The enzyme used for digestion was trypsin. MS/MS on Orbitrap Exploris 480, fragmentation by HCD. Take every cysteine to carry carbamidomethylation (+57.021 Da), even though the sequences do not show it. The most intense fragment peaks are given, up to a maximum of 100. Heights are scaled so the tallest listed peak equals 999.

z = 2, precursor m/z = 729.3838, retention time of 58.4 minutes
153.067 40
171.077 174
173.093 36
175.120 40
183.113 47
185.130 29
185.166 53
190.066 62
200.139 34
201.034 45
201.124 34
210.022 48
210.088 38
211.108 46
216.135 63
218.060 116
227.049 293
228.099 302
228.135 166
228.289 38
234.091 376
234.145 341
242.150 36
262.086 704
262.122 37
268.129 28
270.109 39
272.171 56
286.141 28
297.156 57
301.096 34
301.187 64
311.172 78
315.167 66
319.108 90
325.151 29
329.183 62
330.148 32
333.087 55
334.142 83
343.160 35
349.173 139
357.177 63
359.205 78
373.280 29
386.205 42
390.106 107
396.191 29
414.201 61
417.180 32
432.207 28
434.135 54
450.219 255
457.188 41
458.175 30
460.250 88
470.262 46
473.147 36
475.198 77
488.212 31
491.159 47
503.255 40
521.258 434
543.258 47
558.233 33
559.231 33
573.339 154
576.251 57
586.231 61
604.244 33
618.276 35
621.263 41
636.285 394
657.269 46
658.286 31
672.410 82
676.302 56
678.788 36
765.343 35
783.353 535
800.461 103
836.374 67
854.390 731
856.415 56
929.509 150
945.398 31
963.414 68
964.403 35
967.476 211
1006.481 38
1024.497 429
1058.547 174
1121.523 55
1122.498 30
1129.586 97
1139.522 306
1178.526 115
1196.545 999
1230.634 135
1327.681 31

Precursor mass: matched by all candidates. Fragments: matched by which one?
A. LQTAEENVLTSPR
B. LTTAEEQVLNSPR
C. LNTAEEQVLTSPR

Best fit: C
b and y ions with a match: 7 for A, 3 for B and 13 for C.

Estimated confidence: 0.99
Ions assigned: 175.120: y1, 272.171: y2, 359.205: y3, 460.250: y4, 573.339: y5, 672.410: y6, 800.461: y7, 929.509: y8, 1058.547: y9, 1129.586: y10, 1230.634: y11, 228.135: b2, 329.183: b3, 521.258: y9-NH3++, 211.108: b2-NH3, 311.172: b3-H2O, 200.139: a2, 301.187: a3